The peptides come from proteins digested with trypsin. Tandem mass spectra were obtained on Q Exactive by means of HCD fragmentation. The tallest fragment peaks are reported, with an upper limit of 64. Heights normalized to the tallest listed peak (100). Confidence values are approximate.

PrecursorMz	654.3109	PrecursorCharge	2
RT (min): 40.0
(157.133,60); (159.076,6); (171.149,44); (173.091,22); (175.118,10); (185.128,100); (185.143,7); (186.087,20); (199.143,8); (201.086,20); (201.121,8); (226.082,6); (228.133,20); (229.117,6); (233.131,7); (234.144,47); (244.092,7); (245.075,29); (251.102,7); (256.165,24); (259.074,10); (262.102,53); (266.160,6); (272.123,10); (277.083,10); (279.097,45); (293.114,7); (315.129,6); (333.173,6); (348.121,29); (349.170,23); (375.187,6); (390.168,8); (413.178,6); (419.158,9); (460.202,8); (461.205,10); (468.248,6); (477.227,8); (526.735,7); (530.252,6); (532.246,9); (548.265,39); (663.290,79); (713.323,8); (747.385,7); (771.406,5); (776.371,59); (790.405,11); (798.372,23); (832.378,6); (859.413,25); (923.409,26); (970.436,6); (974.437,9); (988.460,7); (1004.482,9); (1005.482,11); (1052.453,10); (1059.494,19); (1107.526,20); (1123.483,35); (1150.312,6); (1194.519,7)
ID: LAAEM(+15.99)IDAQDSK (almost certain, 99%)
Modified residues: oxidation on M5 | Chemical formula: C53H90N14O22S | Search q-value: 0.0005 | Order taken from the database: S11-K12
Peak labels: 185.128 -> b2, 663.290 -> y6, 157.133 -> a2, 776.371 -> y7, 234.144 -> y2, 548.265 -> y5, 1123.483 -> y10, 348.121 -> int(AEM(+15.99)), 923.409 -> y8, 859.413 -> y8-CH4SO, 256.165 -> b3, 349.170 -> y3, 173.091 -> int(AE-CO), 201.086 -> int(AE), 1059.494 -> y10-CH4SO, 1052.453 -> y9, 461.205 -> int(AEM(+15.99)I), 277.083 -> int(EM(+15.99)), 259.074 -> int(EM(+15.99)-H2O), 272.123 -> int(AAE), 532.246 -> b5, 419.158 -> int(AAEM(+15.99)), 201.121 -> int(ID-CO), 477.227 -> y4, 460.202 -> y4-NH3, 390.168 -> int(EM(+15.99)I), 1194.519 -> y11, 988.460 -> y9-CH4SO, 244.092 -> int(QD), 526.735 -> y9++, 315.129 -> int(DAQ), 229.117 -> int(ID), 530.252 -> y5-H2O